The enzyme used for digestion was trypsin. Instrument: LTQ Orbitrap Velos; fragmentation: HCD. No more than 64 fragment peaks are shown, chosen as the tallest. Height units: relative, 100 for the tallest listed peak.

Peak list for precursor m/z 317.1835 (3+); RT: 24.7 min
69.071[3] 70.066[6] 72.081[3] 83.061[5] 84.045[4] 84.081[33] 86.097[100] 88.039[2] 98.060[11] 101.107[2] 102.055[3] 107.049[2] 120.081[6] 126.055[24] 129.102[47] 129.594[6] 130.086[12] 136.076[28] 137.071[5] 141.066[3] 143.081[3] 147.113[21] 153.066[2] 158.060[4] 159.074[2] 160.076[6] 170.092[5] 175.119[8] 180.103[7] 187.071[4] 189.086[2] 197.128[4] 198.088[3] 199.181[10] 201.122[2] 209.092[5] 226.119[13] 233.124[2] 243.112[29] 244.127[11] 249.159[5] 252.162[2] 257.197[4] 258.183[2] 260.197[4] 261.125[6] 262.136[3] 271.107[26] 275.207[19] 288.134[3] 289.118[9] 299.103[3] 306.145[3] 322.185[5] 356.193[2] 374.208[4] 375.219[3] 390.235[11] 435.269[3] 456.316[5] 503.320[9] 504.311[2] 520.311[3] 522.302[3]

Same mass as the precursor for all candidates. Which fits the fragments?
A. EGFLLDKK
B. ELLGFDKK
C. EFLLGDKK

Option A.

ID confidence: almost certain
Ions assigned:
ion	m/z
Imm-E-H2O	84.045
Imm-K-NH3	84.081
Imm-L/I	86.097
Imm-D	88.039
Imm-K	101.107
a_1	102.055
Imm-F	120.081
y_1-H2O	129.102
y_2-NH3 2+	129.594
y_1-NH3	130.086
y_1	147.113
a_2	159.074
b_2	187.071
y_4 2+	252.162
y_2-H2O	257.197
y_2-NH3	258.183
y_2	275.207
a_3	306.145
y_3	390.235
y_4	503.320